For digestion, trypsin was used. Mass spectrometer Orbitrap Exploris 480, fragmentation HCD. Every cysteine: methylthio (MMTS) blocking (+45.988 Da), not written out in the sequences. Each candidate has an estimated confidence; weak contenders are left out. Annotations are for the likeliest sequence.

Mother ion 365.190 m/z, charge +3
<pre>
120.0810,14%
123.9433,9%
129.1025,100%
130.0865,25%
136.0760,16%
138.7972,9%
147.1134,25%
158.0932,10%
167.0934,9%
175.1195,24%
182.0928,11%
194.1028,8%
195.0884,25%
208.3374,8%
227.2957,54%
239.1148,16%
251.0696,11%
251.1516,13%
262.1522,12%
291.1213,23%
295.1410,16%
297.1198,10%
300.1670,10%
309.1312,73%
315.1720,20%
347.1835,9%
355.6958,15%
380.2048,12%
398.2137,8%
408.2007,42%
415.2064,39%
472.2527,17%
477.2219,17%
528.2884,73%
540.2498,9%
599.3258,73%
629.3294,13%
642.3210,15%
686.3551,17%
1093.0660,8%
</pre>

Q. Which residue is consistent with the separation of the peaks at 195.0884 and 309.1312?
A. The peaks are 114.0428 apart, matching asparagine (N) with residue mass 114.0429.

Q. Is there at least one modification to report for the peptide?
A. Yes, the peptide is modified: oxidation on H8.

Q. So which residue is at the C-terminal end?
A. Arginine, i.e. R.

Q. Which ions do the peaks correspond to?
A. 175.1195 = y1 +R | 262.1522 = y2 +S | 415.2064 = y3 +H[Oxidation] | 528.2884 = y4 +L | 599.3258 = y5 +A | 300.1670 = y5²⁺ | 686.3551 = y6 +S | 195.0884 = b2 +HG | 309.1312 = b3 +N | 408.2007 = b4 +V | 158.0932 = y1-NH3 | 291.1213 = b3-H2O | 477.2219 = b5-H2O | 239.1148 = b5-H2O²⁺ | 167.0934 = a2 | 380.2048 = a4

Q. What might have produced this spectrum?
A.
* HGNVSALH[Oxidation]SR (0.90)

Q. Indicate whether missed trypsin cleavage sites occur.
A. None.

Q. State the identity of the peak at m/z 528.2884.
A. The m/z 528.2884 peak is y4, meaning the last 4 residues (LHSR), charge 1+.

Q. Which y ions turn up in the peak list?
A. y1, y2, y3, y4, y5 and y6.

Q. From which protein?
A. Acetyl-CoA carboxylase 1 (ACC1, Q38970), residues 281 to 290 (shared; other genes: 3).